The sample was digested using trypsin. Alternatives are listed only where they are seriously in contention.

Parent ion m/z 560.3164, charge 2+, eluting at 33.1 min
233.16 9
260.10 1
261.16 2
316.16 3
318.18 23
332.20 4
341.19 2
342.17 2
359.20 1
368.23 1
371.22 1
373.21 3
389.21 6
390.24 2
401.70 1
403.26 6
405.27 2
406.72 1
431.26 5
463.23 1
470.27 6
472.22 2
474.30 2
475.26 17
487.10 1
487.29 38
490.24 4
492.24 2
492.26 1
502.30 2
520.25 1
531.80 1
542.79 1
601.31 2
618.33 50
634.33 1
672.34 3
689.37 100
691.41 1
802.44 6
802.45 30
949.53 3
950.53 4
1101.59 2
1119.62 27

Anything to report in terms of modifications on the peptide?
No, nothing to report.

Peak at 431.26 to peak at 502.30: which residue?
For a gap of 71.04, the match is alanine (A), with residue mass 71.04.

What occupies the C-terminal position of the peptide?
Lysine [K].

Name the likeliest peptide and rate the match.
GLFIAMPSRK (prob. 0.99)

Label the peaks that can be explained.
390.24,y3 +SRK
487.29,y4 +P
618.33,y5 +M
689.37,y6 +A
802.45,y7 +I
949.53,y8 +F
475.26,y8^2
531.80,y9^2 +L
318.18,b3 +GLF
431.26,b4 +I
502.30,b5 +A
373.21,y3-17
470.27,y4-17
601.31,y5-17
672.34,y6-17
474.30,a5
1119.62,p
233.16,internal LF-28
261.16,internal LF
316.16,internal IAM
332.20,internal FIA
341.19,internal PSR

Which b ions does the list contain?
b3, b4 and b5.

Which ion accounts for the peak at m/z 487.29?
The peak at m/z 487.29 is y4: the last 4 residues (PSRK), charge 1+.

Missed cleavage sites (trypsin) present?
Cleavage did not occur after R9; the total is 1.

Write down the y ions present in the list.
y3, y4, y5, y6, y7, y8 and y9.